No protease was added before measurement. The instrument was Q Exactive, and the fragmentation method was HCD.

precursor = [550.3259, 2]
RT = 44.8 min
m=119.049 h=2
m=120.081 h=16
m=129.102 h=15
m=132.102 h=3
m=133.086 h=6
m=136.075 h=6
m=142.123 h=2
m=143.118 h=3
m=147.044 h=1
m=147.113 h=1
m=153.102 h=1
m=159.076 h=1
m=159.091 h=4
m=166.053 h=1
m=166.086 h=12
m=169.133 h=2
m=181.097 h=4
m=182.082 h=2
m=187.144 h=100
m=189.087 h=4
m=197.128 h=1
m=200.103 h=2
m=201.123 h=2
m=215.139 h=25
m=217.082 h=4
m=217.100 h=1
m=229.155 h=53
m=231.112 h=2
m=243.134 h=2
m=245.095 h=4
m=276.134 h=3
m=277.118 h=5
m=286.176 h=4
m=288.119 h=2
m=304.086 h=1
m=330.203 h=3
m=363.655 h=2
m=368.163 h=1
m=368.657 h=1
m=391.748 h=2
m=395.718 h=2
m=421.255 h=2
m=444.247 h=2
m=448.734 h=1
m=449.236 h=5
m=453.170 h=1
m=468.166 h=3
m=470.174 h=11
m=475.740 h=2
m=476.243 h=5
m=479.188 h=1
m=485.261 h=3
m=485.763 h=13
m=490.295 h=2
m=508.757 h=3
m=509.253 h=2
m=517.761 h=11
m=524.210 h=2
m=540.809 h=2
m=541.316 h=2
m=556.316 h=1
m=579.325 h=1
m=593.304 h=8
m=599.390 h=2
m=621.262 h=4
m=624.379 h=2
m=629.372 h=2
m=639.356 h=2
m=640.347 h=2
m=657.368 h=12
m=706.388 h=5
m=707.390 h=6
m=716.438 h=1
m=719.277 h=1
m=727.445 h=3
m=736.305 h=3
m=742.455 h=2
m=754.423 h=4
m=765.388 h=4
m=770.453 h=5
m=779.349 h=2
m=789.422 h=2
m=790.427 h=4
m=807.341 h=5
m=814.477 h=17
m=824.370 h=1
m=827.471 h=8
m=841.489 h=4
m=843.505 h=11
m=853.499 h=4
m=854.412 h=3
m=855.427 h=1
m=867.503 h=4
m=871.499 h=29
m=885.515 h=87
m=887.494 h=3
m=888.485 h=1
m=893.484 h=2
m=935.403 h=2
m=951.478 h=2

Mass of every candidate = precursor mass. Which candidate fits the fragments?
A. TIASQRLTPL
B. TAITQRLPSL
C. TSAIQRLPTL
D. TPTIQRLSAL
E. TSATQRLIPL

Answer: A
Matches (b and y ions) = 12 for A, 3 for B, 8 for C, 1 for D and 4 for E.

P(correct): 0.99
Identified fragments:
y1+: 132.102
y2+: 229.155
y3+: 330.203
y5+: 599.390
y6+: 727.445
y7+: 814.477
y8+: 885.515
b2+: 215.139
b3+: 286.176
b6+: 657.368
b7+: 770.453
b8+: 871.499
y8-H2O+: 867.503
b2-H2O+: 197.128
b6-H2O+: 639.356
b6-NH3+: 640.347
a2+: 187.144
a6+: 629.372
a7+: 742.455
a8+: 843.505
internal AS: 159.076